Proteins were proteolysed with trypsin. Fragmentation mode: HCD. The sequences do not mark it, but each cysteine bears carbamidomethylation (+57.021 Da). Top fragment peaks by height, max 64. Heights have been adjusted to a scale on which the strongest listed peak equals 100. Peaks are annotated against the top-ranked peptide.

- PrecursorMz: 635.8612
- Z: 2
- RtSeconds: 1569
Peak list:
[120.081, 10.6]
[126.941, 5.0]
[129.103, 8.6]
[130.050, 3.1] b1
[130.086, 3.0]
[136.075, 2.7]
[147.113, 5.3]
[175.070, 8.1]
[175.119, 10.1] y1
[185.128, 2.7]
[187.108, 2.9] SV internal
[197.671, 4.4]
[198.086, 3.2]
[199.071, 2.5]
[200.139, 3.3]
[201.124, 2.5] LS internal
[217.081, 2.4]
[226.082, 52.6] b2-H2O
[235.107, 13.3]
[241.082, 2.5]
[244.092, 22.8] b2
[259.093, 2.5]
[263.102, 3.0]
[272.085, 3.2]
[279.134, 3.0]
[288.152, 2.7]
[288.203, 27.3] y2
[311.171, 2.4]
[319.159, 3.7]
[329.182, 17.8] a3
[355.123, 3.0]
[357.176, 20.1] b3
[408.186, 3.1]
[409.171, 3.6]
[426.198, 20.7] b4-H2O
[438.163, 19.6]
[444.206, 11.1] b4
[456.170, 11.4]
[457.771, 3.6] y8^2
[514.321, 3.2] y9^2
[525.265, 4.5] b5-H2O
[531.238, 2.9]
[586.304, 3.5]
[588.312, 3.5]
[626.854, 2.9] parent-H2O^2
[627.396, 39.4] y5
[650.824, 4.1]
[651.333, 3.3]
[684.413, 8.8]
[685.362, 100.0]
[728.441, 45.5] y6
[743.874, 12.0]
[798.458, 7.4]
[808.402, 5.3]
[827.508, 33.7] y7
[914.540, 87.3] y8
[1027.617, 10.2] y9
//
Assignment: [Acetyl]-SNLSVTPNKIR, probability 99%
Mods: acetylation on the N-terminus; Chemical formula: C54H95N17O18; Calculated monoisotopic mass: 1269.7041 Da; Precursor error: +2.9 ppm; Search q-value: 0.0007; Measured neutral mass: 1269.708 Da